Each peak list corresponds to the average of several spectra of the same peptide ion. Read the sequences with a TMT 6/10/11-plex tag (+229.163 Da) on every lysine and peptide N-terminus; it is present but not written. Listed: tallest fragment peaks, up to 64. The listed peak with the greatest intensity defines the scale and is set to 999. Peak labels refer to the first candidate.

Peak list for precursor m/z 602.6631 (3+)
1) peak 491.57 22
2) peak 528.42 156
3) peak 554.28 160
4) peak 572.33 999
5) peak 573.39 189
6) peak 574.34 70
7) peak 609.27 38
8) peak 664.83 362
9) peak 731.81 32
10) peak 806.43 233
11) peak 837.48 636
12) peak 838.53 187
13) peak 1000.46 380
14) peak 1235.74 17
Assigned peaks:
837.48,y7
1000.46,y8
572.33,b3
806.43,b5
491.57,y8-18^2
554.28,b3-18
664.83,b9-18^2
573.39,b3+i
838.53,y7+i
Top candidate: QTIPHYYLTVDAR, 90%
Modified residues: only the fixed ones
Formula: C80[13C]4H129N20[15N]O23
Calculated monoisotopic mass: 1804.9675 Da

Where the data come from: Source species: Zea mays. Precursor fragmentation: CID. Fragment masses are of low resolution, good to about 0.5 m/z.